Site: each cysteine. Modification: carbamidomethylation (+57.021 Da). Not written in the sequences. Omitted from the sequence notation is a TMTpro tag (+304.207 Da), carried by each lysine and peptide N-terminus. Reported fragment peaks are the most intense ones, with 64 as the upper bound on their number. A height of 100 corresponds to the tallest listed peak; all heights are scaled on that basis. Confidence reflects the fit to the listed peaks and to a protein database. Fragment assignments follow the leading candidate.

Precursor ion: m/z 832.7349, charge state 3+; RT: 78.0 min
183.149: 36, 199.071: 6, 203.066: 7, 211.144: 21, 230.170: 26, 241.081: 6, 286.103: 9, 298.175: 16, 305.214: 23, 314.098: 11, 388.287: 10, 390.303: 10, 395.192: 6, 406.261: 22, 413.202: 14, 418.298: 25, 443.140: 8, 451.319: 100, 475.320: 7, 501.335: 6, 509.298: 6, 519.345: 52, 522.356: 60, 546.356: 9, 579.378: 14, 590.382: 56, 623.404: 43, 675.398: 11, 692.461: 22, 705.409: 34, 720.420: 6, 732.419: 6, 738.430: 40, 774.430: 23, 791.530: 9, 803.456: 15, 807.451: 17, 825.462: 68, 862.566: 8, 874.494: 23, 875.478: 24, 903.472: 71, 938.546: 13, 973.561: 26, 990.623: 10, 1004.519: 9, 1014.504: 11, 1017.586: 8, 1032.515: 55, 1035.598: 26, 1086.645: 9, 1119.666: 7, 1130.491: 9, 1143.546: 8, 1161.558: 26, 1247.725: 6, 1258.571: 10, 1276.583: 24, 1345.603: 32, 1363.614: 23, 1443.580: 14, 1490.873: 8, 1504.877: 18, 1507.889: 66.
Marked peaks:
- y1 +K, 451.319
- y2 +A, 522.356
- y3 +T, 623.404
- y4 +D, 738.430
- y5 +S, 825.462
- y6 +L, 938.546
- y7 +P, 1035.598
- b1 +T, 406.261
- b2 +I, 519.345
- b3 +A, 590.382
- b4 +D, 705.409
- b7 +S(+79.97)EE, 1130.491
- y4-H2O, 720.420
- y5-H2O, 807.451
- y7-H2O, 1017.586
- y7-H2O++, 509.298
- b2-H2O, 501.335
- b5-H3PO4, 774.430
- b6-H3PO4, 903.472
- b7-H3PO4, 1032.515
- b8-H3PO4, 1161.558
- b9-H3PO4, 1276.583
- b10-H3PO4, 1363.614
- b10-H2O, 1443.580
- PL-CO internal, 183.149
- DS internal, 203.066
- PL internal, 211.144
- SPL internal, 298.175
- DSPL internal, 413.202
- tag ion, 305.214
Interpretation: TIADS(+79.97)EEEDSPLSDTAK
Estimated probability: 99%
Formula: C89[13C]14H169N20[15N]4O44P
Monoisotopic mass: 2495.1813 Da
Precursor error: +0.6 ppm
Matched intensity: 65%
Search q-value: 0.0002
Stretches of unproven order: S5-E7, E8-S10

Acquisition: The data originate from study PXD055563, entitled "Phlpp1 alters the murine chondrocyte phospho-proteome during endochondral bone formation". The biological material was derived from Mus musculus. Conditions of this sample: material: chondrocytes; extract: phosphopeptide enriched (Fe-NTA); fraction: 08. Cleaved with trypsin. MS/MS acquired on Orbitrap Fusion Lumos.